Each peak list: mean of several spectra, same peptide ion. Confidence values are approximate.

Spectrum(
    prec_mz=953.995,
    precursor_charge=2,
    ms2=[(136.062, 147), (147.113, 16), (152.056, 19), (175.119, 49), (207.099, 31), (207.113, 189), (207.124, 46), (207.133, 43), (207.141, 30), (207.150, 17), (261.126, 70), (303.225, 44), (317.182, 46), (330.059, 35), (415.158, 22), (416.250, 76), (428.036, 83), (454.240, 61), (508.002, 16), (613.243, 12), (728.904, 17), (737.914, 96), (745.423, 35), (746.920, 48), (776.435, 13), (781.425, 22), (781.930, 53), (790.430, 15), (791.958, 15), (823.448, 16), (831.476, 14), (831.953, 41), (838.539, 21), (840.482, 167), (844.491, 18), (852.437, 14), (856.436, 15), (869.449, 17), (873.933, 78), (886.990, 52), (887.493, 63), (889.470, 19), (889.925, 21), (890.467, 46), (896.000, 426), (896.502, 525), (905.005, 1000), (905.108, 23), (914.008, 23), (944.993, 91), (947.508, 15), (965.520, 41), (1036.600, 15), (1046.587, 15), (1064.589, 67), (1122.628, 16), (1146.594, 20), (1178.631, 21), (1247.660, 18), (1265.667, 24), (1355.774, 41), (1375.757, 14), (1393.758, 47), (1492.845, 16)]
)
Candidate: EPARPMVAIVGGSKVST(+79.97)K
Certainty: fair, 75%
Close rivals: EPARPMVAIVGGSKVS(+79.97)TK - speculative, 20%
The peaks do not settle the modification site.
Peak labels for the leading candidate: prec-H3PO4^2 at 905.005, y17-H3PO4^2 at 840.482, b15-H2O^2 at 737.914, prec-H2O^2 at 944.993, y4-H3PO4 at 416.250, b10 at 1064.589, b4 at 454.240, b15^2 at 746.920, b14 at 1393.758, y3-H3PO4 at 317.182, b9 at 965.520, b17-H3PO4^2 at 831.953, y14-H3PO4 at 1355.774, y8-H3PO4 at 745.423, b13 at 1265.667, y3 at 415.158, b12 at 1178.631, y17^2 at 889.470, y9-H3PO4 at 844.491, b13-H2O at 1247.660, y1 at 147.113, b16^2 at 790.430, a10 at 1036.600, b9-H2O at 947.508, y16-H3PO4^2 at 791.958, b10-H2O at 1046.587, b14-H2O at 1375.757, b8 at 852.437

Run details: The sample analysed here came from Escherichia coli. Ion dissociation was performed by HCD.